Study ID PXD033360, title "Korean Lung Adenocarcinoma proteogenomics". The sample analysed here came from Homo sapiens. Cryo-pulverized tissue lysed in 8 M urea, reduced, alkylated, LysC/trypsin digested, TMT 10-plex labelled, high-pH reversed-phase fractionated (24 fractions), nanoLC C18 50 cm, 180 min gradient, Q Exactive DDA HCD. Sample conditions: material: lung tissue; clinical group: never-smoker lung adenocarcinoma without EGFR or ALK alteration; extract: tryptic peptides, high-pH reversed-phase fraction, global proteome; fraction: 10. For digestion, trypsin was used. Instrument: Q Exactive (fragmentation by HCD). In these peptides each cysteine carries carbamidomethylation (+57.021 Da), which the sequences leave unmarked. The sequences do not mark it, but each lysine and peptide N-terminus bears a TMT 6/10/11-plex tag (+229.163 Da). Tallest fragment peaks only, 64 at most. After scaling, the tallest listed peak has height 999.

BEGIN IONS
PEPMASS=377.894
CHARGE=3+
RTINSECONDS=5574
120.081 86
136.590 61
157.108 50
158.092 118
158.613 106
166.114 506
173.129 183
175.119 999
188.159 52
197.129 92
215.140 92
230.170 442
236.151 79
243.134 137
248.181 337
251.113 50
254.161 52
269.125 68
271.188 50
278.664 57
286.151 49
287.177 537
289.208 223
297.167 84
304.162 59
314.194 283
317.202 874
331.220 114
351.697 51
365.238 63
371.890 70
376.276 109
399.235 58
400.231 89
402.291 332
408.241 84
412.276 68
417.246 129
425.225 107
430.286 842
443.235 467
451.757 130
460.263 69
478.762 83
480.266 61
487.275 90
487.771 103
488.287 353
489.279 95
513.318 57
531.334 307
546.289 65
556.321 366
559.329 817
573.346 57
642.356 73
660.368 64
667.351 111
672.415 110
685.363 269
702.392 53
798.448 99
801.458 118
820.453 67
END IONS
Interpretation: SLELERR (0.60); else SLLEERR (0.15)
Precursor neutral mass: 1130.660 Da
Annotation for the leading candidate: y(1)-H2O 157.108; y(1)-NH3 158.092; y(2)²⁺ 166.114; y(1) 175.119; internal-LE-CO 215.140; whole tag 230.170; internal-LE 243.134; y(4)-NH3²⁺ 278.664; internal-ER 286.151; y(4)²⁺ 287.177; a(1) 289.208; y(2)-NH3 314.194; b(1) 317.202; y(2) 331.220; y(5)²⁺ 351.697; p-H2O³⁺ 371.890; y(6)-H2O²⁺ 399.235; a(2) 402.291; y(6)²⁺ 408.241; b(2)-H2O 412.276; b(2) 430.286; y(3)-NH3 443.235; y(3) 460.263; a(3) 531.334; y(4)-NH3 556.321; b(3) 559.329; y(4) 573.346; b(4) 672.415; y(5)-NH3 685.363; y(5) 702.392; y(6)-NH3 798.448; b(5) 801.458